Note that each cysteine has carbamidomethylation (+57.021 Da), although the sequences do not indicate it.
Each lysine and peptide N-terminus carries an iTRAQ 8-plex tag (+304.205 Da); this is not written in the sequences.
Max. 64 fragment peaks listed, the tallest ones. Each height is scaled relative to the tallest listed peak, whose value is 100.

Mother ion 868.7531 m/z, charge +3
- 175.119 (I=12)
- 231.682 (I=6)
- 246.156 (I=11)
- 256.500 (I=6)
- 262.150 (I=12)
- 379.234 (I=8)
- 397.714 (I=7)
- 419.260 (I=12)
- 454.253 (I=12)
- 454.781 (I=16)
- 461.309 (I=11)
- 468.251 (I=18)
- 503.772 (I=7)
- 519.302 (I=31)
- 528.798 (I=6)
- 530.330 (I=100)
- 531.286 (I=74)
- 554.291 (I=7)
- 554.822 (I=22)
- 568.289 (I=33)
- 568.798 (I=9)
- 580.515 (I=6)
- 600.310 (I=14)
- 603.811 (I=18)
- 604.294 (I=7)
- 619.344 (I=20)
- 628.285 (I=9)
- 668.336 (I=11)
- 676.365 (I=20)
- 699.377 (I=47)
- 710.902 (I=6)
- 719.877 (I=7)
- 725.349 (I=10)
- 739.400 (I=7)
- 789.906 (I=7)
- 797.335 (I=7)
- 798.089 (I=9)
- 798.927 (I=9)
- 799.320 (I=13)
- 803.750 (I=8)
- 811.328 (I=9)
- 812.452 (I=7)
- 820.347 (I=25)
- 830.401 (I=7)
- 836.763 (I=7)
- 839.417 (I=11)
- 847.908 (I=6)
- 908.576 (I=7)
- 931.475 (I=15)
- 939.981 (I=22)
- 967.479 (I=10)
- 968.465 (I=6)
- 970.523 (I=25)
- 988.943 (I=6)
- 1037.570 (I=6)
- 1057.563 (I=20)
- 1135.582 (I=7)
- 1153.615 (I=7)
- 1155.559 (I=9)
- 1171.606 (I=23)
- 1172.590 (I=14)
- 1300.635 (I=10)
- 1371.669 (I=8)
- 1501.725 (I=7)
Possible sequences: {"RS(ph)PPLAEAENSTGIVS(ph)PSTAR": "98%"}
Modifications: phosphorylation on S2 and phosphorylation on S16 | Elemental formula: C96[13C]7H176N31[15N]O42P2 | Monoisotopic mass: 2603.2300 Da | Precursor error: +2.9 ppm | Matched intensity: 77%
Annotation:
- 175.119 (I=12) y1
- 231.682 (I=6) ?
- 246.156 (I=11) y2
- 256.500 (I=6) ?
- 262.150 (I=12) ?
- 379.234 (I=8) internal PPLA
- 397.714 (I=7) ?
- 419.260 (I=12) b5-H3PO4 2+
- 454.253 (I=12) ?
- 454.781 (I=16) b6-H3PO4 2+
- 461.309 (I=11) b1
- 468.251 (I=18) b5 2+
- 503.772 (I=7) b6 2+
- 519.302 (I=31) b7-H3PO4 2+
- 528.798 (I=6) ?
- 530.330 (I=100) b2-H3PO4
- 531.286 (I=74) y5
- 554.291 (I=7) ?
- 554.822 (I=22) b8-H3PO4 2+
- 568.289 (I=33) b7 2+
- 568.798 (I=9) b7 2+ iso1
- 580.515 (I=6) ?
- 600.310 (I=14) a2
- 603.811 (I=18) b8 2+
- 604.294 (I=7) ?
- 619.344 (I=20) b9-H3PO4 2+
- 628.285 (I=9) ?
- 668.336 (I=11) b9 2+
- 676.365 (I=20) b10-H3PO4 2+
- 699.377 (I=47) y7-H3PO4
- 710.902 (I=6) ?
- 719.877 (I=7) b11-H3PO4 2+
- 725.349 (I=10) b3
- 739.400 (I=7) ?
- 789.906 (I=7) ?
- 797.335 (I=7) y7
- 798.089 (I=9) ?
- 798.927 (I=9) b13-H3PO4 2+
- 799.320 (I=13) ?
- 803.750 (I=8) ?
- 811.328 (I=9) ?
- 812.452 (I=7) y8-H3PO4
- 820.347 (I=25) ?
- 830.401 (I=7) ?
- 836.763 (I=7) ?
- 839.417 (I=11) b13-NH3 2+
- 847.908 (I=6) b13 2+
- 908.576 (I=7) b6-H3PO4
- 931.475 (I=15) ?
- 939.981 (I=22) y19-H3PO4 2+
- 967.479 (I=10) y9
- 968.465 (I=6) ?
- 970.523 (I=25) y10-H3PO4
- 988.943 (I=6) y19 2+
- 1037.570 (I=6) b7-H3PO4
- 1057.563 (I=20) y11-H3PO4
- 1135.582 (I=7) b7
- 1153.615 (I=7) ?
- 1155.559 (I=9) y11
- 1171.606 (I=23) y12-H3PO4
- 1172.590 (I=14) y12-H3PO4 iso1
- 1300.635 (I=10) y13-H3PO4
- 1371.669 (I=8) y14-H3PO4
- 1501.725 (I=7) ?

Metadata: The biological material was derived from Phaeodactylum tricornutum. Experimental condition: material: cells; fraction: fraction 2. Data acquired on LTQ Orbitrap Velos.